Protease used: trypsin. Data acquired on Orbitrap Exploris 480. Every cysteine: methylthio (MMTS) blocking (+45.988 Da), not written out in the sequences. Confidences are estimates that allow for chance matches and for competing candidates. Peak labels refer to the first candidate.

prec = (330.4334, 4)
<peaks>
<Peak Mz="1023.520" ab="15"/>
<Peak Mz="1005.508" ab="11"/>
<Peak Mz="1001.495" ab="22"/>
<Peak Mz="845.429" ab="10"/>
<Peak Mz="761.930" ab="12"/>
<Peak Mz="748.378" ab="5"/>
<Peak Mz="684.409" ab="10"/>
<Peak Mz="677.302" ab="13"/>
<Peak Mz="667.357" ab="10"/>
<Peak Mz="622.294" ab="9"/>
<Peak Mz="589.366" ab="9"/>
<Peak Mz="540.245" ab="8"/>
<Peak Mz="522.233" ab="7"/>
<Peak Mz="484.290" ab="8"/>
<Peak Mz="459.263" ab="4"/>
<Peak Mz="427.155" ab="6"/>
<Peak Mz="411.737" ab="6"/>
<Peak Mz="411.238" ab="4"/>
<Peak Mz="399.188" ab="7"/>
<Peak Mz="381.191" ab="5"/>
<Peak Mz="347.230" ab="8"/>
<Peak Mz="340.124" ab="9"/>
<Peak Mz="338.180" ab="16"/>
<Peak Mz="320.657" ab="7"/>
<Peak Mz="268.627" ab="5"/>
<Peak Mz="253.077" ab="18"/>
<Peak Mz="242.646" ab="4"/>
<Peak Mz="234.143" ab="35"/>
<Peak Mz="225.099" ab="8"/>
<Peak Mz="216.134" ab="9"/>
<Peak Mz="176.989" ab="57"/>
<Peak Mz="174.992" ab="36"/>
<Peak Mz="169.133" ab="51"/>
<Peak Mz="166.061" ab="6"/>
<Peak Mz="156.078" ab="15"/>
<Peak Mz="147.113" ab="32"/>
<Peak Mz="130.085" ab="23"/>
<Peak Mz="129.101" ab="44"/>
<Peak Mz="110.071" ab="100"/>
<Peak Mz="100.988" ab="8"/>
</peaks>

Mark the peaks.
{"y1": 147.113, "y2": 234.143, "y3": 347.230, "y4": 484.290, "y4^2+": 242.646, "y6": 684.409, "y7^2+": 411.238, "y9": 1023.520, "y1-H2O": 129.101, "y1-NH3": 130.085, "y2-H2O": 216.134, "y9-H2O": 1005.508, "a2": 169.133, "HS internal": 225.099, "HSL internal": 338.180, "SDH internal": 340.124, "PVSD internal": 399.188, "SDHS internal": 427.155, "H immonium": 110.071}

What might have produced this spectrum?
VPVSDHSLHLSK (99%)

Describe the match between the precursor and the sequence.
Error +0.3 ppm vs. calculated m/z 330.4333.

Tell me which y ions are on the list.
y1, y2, y3, y4, y6, y7 and y9.

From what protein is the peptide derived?
thioredoxin-dependent peroxiredoxin (Prdx4, A0AAD8DHI8, Acipenser oxyrinchus), residues 60 to 71.